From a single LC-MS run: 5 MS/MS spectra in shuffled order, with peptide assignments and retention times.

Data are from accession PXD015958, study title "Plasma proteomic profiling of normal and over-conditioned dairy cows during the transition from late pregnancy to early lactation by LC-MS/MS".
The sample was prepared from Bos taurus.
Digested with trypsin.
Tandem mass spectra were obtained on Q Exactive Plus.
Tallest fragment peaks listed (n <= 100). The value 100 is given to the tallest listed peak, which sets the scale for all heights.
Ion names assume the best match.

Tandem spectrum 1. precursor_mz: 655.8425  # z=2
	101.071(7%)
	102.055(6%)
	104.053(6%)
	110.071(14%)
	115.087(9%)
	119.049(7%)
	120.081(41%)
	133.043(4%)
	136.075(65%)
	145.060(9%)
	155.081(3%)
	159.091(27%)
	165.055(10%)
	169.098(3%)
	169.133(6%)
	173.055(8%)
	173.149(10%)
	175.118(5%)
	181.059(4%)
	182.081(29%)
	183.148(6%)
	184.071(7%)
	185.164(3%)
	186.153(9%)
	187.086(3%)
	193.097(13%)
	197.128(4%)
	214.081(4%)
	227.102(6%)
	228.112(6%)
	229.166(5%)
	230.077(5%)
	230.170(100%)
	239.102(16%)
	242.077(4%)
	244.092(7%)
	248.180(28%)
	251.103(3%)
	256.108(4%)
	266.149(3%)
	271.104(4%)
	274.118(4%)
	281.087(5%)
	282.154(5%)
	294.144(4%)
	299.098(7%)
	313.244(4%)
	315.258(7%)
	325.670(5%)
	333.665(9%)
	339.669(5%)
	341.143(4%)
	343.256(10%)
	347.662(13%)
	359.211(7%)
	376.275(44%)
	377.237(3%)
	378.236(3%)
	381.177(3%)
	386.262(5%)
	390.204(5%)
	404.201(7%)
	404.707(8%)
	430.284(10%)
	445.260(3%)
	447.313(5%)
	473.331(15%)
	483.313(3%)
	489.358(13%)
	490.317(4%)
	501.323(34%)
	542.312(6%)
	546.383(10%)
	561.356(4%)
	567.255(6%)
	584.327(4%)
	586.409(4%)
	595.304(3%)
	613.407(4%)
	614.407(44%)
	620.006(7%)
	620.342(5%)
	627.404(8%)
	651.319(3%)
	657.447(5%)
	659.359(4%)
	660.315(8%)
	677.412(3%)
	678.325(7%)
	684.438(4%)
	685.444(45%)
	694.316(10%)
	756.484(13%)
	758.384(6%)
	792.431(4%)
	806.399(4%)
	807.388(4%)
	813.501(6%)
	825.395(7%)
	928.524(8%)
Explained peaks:
136.075 imm. Y
182.081 y1
230.077 int. GDG
230.170 cleaved tag
239.102 y2
244.092 int. AGD
315.258 a1
343.256 b1
430.284 b2
473.331 a3
483.313 b3-H2O
501.323 b3
586.409 a4
614.407 b4
657.447 a5
685.444 b5
756.484 b6
813.501 b7
928.524 b8
Suggested sequence: (tmt)-LSALAAGDGSGY
Reliability: secure, 99%
Alternatives: none found
Retention time: 81.5 min

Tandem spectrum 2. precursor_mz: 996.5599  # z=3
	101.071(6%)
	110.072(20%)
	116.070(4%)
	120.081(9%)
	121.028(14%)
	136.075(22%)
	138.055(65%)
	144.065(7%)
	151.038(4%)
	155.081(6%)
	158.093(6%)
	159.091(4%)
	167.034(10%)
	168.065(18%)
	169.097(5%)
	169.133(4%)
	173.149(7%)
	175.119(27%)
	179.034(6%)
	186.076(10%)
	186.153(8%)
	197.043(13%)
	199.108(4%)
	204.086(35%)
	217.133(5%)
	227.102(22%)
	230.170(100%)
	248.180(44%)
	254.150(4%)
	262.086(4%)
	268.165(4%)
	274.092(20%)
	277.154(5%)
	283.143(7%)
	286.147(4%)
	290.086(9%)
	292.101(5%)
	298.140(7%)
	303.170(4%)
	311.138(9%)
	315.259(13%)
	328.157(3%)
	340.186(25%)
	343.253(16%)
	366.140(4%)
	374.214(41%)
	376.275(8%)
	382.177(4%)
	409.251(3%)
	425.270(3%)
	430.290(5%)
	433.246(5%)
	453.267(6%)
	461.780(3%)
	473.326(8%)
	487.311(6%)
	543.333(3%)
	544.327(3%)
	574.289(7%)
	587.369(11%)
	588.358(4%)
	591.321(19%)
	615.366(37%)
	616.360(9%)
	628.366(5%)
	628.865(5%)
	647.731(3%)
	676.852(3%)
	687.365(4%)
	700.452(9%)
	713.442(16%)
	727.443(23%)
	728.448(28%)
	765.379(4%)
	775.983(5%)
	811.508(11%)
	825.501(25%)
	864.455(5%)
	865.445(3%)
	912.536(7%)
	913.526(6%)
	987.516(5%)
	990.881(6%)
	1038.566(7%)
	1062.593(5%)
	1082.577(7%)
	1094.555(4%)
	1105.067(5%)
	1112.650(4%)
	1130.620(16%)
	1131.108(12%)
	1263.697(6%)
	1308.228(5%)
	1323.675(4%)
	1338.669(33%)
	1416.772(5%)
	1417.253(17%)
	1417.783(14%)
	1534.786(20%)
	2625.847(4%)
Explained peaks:
101.071 imm. Q
120.081 imm. F
136.075 imm. Y
158.093 y1-NH3
175.119 y1
230.170 cleaved tag
286.147 y2-NH3
315.259 a1
343.253 b1
374.214 y3
430.290 b2
487.311 b3
574.289 int. PFTEV
587.369 a4
615.366 b4
687.365 int. PFTEVL
700.452 a5
727.443 b10^2
728.448 b5
765.379 y6
825.501 b6
864.455 y7
912.536 b7
990.881 prec-NH3^3
1038.566 y16^2
1094.555 y9
1130.620 y18^2
1338.669 y11
1534.786 y13
Suggested sequence: (tmt)-LSGQLPSPSK(tmt)PVPFTEVLYN(deam)AQR
Reliability: secure, 99%
Alternatives: none found
Retention time: 87.7 min

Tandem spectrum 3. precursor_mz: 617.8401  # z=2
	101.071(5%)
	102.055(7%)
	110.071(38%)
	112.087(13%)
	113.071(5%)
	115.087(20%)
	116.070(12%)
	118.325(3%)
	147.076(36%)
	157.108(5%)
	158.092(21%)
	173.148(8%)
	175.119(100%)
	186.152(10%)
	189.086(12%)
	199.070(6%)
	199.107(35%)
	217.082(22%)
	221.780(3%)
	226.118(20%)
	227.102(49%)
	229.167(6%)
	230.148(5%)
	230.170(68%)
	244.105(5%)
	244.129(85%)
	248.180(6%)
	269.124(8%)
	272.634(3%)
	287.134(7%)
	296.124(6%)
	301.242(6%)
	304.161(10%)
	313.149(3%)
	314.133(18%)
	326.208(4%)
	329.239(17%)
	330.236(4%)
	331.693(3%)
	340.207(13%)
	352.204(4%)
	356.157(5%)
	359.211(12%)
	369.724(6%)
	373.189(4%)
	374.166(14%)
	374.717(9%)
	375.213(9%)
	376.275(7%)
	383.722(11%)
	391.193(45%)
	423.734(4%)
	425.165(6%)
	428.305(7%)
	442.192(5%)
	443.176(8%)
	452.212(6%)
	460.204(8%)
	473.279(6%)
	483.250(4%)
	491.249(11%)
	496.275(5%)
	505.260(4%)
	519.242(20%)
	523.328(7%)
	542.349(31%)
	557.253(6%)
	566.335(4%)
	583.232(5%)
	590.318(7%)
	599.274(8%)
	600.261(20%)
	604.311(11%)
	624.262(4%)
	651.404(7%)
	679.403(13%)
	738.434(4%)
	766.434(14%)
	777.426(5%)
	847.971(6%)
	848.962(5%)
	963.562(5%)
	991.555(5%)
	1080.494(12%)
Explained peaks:
101.071 imm. Q
110.071 imm. H
147.076 y1
226.118 y2-H2O
227.102 y2-NH3
230.170 cleaved tag
244.129 y2
301.242 a1
313.149 int. SPQ
329.239 b1
331.693 b4-NH3^2
340.207 b4^2
374.717 b5-H2O^2
375.213 b5-NH3^2
383.722 b5^2
423.734 b6-NH3^2
428.305 b2
452.212 y4-NH3
496.275 b7^2
542.349 b3
679.403 b4
766.434 b5
991.555 b7
Suggested sequence: (tmt)-VVNHSPQPQ
Reliability: secure, 99%
Alternatives: none found
Retention time: 35.3 min

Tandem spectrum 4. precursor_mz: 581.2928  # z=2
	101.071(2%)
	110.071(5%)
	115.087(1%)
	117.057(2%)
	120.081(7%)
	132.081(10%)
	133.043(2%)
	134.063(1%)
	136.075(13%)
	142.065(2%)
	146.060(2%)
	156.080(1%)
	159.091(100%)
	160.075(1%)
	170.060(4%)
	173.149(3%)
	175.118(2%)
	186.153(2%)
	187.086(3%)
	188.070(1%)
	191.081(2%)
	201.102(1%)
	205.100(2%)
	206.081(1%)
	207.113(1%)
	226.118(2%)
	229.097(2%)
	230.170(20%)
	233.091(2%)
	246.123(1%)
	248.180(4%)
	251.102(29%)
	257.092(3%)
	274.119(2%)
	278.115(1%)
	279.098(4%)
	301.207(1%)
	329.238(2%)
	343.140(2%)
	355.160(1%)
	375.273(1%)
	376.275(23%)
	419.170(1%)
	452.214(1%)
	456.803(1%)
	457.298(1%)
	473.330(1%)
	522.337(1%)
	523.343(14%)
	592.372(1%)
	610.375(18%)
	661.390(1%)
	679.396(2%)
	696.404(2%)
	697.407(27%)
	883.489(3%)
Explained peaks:
120.081 imm. F
136.075 imm. Y
159.091 imm. W
230.170 cleaved tag
246.123 int. WS-CO
251.102 a2
274.119 int. WS
279.098 b2
376.275 y1
523.343 y2
610.375 y3
679.396 y4-H2O
697.407 y4
883.489 y5
Suggested sequence: DYWSSFK(tmt)
Reliability: secure, 98%
Alternatives: none found
Retention time: 77.6 min

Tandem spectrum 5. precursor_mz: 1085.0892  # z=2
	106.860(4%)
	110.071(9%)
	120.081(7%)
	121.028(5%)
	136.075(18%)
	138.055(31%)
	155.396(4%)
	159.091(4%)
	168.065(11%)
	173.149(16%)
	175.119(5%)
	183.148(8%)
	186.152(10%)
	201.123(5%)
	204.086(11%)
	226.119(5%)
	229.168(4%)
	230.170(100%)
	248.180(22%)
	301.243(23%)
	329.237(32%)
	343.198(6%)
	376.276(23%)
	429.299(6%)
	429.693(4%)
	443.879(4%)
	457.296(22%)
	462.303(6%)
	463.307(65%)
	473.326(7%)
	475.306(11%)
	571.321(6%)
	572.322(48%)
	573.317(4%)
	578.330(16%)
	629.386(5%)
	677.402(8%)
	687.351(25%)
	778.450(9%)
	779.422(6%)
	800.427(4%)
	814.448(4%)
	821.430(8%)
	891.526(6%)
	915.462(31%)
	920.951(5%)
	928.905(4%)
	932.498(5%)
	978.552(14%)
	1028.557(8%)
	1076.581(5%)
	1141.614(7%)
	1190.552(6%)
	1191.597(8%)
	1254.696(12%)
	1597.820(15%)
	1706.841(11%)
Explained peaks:
136.075 imm. Y
201.123 int. SL
230.170 cleaved tag
301.243 a1
329.237 b1
376.276 y1
429.299 a2
457.296 b2
463.307 y2
571.321 y8^2
572.322 b3
578.330 y3
677.402 y4
687.351 b4
778.450 y5
800.427 b5
891.526 y6
915.462 b6
978.552 y7
1028.557 b7
1076.581 prec-NH3^2
1141.614 y8
1191.597 b8
1254.696 y9
1706.841 b13
Suggested sequence: (tmt)-VQN(deam)DIDIYSLTVDSK(tmt)
Reliability: secure, 99%
Alternatives: none found
Retention time: 89.8 min